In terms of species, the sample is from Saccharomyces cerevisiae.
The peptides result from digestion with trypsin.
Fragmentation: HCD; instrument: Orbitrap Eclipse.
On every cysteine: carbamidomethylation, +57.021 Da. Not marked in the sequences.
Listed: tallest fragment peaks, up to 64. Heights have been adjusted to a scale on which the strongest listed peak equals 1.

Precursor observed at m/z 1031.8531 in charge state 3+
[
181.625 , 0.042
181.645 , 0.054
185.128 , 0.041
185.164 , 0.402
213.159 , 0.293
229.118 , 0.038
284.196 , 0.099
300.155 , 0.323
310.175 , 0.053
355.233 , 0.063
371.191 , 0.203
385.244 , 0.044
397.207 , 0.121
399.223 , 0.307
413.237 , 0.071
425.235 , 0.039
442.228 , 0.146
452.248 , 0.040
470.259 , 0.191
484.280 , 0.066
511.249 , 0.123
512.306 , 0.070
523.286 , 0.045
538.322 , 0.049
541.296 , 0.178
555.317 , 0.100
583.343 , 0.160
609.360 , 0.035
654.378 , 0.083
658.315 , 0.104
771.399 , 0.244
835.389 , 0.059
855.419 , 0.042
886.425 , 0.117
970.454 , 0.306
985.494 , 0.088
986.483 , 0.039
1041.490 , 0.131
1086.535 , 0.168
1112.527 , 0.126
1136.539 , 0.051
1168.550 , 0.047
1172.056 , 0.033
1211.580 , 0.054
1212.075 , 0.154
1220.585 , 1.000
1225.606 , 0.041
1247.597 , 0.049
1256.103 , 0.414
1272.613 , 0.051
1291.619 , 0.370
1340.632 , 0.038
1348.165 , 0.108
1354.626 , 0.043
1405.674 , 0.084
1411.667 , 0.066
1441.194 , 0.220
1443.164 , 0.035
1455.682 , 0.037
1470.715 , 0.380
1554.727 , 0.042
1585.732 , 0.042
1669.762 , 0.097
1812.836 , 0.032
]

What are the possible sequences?
VIADLAAPATSINRDDPTWTVDLFNSYK
Conf.: 99%
Other possibilities: none found

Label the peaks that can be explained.
IA internal at 185.128 | a2 at 185.164 | b2 at 213.159 | DL internal at 229.118 | b3 at 284.196 | IAD internal at 300.155 | y2 at 310.175 | ADLA internal at 371.191 | y3 at 397.207 | b4 at 399.223 | IADL internal at 413.237 | PATSI internal at 470.259 | y4 at 511.249 | b5 at 512.306 | b6 at 583.343 | b7 at 654.378 | y5 at 658.315 | y6 at 771.399 | y7 at 886.425 | y8 at 985.494 | y9 at 1086.535 | y19 2+ at 1136.539 | y20 2+ at 1172.056 | y21-H2O 2+ at 1211.580 | y21-NH3 2+ at 1212.075 | y21 2+ at 1220.585 | y22-NH3 2+ at 1247.597 | y22 2+ at 1256.103 | y10 at 1272.613 | y23 2+ at 1291.619 | y24 2+ at 1348.165 | y25 2+ at 1405.674 | y26 2+ at 1441.194 | y12 at 1470.715 | y13 at 1585.732